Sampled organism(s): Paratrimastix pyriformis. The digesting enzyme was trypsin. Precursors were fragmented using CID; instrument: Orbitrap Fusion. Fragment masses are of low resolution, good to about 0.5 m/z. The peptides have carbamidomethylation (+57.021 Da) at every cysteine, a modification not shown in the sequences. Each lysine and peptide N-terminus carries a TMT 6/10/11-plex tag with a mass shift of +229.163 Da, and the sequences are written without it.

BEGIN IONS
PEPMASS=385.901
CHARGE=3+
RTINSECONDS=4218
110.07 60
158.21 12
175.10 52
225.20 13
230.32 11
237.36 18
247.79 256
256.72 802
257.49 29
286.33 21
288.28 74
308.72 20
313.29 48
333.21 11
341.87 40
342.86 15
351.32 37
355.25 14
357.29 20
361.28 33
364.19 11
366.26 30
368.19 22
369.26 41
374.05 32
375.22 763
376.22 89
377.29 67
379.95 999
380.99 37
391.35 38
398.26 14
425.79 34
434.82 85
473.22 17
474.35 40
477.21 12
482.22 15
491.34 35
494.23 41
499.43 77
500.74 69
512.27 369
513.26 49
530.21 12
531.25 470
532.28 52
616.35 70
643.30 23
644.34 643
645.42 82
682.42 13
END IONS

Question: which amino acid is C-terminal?
Arginine, written R.

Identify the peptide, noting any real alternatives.
1) MLGIHSLR	0.99

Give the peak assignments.
110.07 immonium H, 175.10 y1, 247.79 y4-H2O^2+, 256.72 y4^2+, 288.28 y2, 313.29 y5^2+, 341.87 y6^2+, 361.28 b1, 375.22 y3, 376.22 y3 isotope, 379.95 prec-H2O^3+, 391.35 b5^2+, 434.82 b6^2+, 474.35 b2, 491.34 b7^2+, 494.23 y4-H2O, 512.27 y4, 531.25 b3, 532.28 b3 isotope, 644.34 b4, 645.42 b4 isotope, 682.42 y6

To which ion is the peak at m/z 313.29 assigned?
m/z 313.29 is identified as y5^2+, representing the last 5 residues (IHSLR), charge 2+.

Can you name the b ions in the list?
b1, b2, b3, b4, b5, b6 and b7.